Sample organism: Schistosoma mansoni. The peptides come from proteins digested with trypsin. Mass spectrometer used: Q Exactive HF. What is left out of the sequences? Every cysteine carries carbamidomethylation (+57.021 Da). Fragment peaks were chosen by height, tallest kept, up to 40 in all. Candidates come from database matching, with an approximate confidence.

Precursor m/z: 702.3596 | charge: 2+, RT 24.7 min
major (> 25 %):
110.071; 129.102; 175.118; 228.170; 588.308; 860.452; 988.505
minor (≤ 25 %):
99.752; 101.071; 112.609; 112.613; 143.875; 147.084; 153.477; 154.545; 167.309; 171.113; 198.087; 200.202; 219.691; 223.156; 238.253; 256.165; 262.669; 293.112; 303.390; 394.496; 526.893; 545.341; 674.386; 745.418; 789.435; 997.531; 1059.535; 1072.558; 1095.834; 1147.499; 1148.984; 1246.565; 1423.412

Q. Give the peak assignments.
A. 175.118 (y1+), 545.341 (y4+), 674.386 (y5+), 745.418 (y6+), 860.452 (y7+), 988.505 (y8+), 1059.535 (y9+), 171.113 (b2+), 101.071 (immonium Q)

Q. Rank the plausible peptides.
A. LGSSAQDAEEIKR
Certainty: firm, 99%

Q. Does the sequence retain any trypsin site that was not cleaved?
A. missed=1; after K12.

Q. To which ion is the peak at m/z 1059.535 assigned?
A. m/z 1059.535 corresponds to y9+, i.e. the last 9 residues (AQDAEEIKR), charge 1+.

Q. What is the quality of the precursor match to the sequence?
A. theoretical_mz=702.3599; error=-0.4 ppm.

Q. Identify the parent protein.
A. Serine/threonine kinase (A0A5K4EUF5), residues 1083 to 1095 (other genes whose proteins hold it: 1).